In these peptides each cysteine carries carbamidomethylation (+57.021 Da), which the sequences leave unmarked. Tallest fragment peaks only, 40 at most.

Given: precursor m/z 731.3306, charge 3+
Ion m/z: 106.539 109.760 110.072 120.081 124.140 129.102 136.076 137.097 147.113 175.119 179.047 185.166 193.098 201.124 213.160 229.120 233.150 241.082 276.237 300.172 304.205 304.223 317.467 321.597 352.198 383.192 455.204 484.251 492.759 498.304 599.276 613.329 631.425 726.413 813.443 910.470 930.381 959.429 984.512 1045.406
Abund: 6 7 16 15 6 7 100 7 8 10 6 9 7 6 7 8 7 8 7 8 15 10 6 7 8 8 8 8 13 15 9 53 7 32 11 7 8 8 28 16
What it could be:
- RLLDDISNGYDDSEDGGHTL, secure
Molecular formula: C90H138N26O38
Calculated monoisotopic mass: 2190.9665 Da
Share of listed intensity explained: 65%
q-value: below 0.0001
Protein match: Microtubule-associated protein 1B (MAP1B, P46821)
Organism: Homo sapiens
Order not shown by the fragments: R1-D4, N8-G9, D12-E14, G16-H18, T19-L20
Ion assignments: imm. H 110.07, imm. Y 136.08, internal IS 201.12, internal LD 229.12, y2 233.15, y3-H2O 352.20, y5 484.25, b9^2+ 492.76, b4 498.30, y6 599.28, b5 613.33, b6 726.41, b7 813.44, b8-NH3 910.47, y9 930.38, b9 984.51, y10 1045.41

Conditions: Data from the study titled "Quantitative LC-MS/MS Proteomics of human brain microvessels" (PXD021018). This sample is of Homo sapiens origin. Label-free quantitative proteomics of microvessels isolated from human brain samples to measure drug-metabolizing enzymes, transporters and other proteins for use in physiologically based pharmacokinetic models. The samples are individual donor brains. Sample conditions: material: brain microvessels; extract: tryptic peptides (FASP). Proteolysis: trypsin. The peptide ions were fragmented by HCD; the mass spectrometer was Q Exactive HF.